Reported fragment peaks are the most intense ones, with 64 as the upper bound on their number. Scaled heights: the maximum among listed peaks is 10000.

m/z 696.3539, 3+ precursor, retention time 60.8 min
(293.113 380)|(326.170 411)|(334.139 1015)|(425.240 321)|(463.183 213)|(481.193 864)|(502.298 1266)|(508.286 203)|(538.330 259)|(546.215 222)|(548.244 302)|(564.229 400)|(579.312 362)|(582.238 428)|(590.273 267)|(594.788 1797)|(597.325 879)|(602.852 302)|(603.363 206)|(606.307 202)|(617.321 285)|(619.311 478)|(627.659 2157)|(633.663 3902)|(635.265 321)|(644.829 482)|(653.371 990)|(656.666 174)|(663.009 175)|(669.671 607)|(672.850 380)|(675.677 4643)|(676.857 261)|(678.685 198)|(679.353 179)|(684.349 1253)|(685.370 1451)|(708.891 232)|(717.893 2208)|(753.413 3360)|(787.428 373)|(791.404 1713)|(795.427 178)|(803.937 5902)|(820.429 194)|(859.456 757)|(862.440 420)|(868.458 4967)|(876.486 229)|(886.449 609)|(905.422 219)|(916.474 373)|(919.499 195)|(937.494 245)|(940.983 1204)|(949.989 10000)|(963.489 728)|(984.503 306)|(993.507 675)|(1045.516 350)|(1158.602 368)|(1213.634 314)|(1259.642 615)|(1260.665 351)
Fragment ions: 538.330 is y10++, 602.852 is y11++, 653.371 is y12++, 717.893 is y13++, 753.413 is y14++, 803.937 is y15++, 868.458 is y16++, 579.312 is y16+++, 949.989 is y17++, 633.663 is y17+++, 993.507 is y18++, 481.193 is b4, 582.238 is b5, 708.891 is y13-H2O++, 795.427 is y15-NH3++, 859.456 is y16-H2O++, 940.983 is y17-H2O++, 984.503 is y18-H2O++, 334.139 is b3-H2O, 463.183 is b4-H2O, 564.229 is b5-H2O, 635.265 is b6-H2O, 905.422 is b17-H2O++, 293.113 is YE internal
Putative peptide: TSYETAQ[Deamidated]TESFAAKPTILK
Est. probability: 99%
PTMs: deamidation on Q7 | Molecular formula: C93H147N21O33 | Calculated monoisotopic mass: 2086.0470 Da | Intensity explained: 60% | Bond coverage: 9 of 18 | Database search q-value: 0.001

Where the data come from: Proteins were subjected to digestion with trypsin. Instrument and fragmentation method: LTQ Orbitrap Velos, CID.